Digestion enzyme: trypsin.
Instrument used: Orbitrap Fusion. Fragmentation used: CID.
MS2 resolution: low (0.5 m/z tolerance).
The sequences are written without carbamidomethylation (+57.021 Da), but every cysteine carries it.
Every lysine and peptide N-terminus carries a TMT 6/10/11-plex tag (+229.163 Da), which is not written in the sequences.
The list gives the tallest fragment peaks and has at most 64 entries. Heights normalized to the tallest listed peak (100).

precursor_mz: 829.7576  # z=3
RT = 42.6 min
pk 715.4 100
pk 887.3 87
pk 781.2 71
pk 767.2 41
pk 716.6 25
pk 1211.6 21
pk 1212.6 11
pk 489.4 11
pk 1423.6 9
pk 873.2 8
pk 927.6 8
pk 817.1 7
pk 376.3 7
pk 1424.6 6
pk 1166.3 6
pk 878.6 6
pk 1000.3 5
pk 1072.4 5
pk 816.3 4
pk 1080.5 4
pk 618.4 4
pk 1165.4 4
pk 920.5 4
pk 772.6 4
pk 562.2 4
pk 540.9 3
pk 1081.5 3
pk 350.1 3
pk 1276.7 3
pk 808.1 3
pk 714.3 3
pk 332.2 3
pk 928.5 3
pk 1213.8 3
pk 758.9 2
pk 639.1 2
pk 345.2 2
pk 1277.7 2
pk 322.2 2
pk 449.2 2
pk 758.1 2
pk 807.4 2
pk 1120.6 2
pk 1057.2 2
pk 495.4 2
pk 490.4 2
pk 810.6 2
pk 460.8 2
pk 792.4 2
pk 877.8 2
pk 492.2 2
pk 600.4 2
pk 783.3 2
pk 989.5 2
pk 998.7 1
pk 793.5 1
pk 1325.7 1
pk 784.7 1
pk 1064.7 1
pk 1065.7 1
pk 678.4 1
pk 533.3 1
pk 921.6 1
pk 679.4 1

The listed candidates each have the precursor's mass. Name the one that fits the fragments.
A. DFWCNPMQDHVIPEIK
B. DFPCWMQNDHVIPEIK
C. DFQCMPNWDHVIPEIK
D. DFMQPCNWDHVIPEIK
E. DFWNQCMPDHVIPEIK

Choice E (DFWNQCMPDHVIPEIK). Looking at matched b and y ions, we get 16 for A, 15 for B, 15 for C, 15 for D and 23 for E.

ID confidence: 99%
Peak identities: y1 at 376.3, y2 at 489.4, y3 at 618.4, y4 at 715.4, y6 at 927.6, y7 at 1064.7, y9 at 1276.7, y9^2 at 639.1, b1 at 345.2, b2 at 492.2, b3 at 678.4, b4 at 792.4, b5 at 920.5, b6 at 1080.5, b7 at 1211.6, b9 at 1423.6, b10^2 at 781.2, b12^2 at 887.3, y2 iso1 at 490.4, y4 iso1 at 716.6, b5 iso1 at 921.6, y6 iso1 at 928.5, b6 iso1 at 1081.5, b7 iso1 at 1212.6, y9 iso1 at 1277.7, b9 iso1 at 1424.6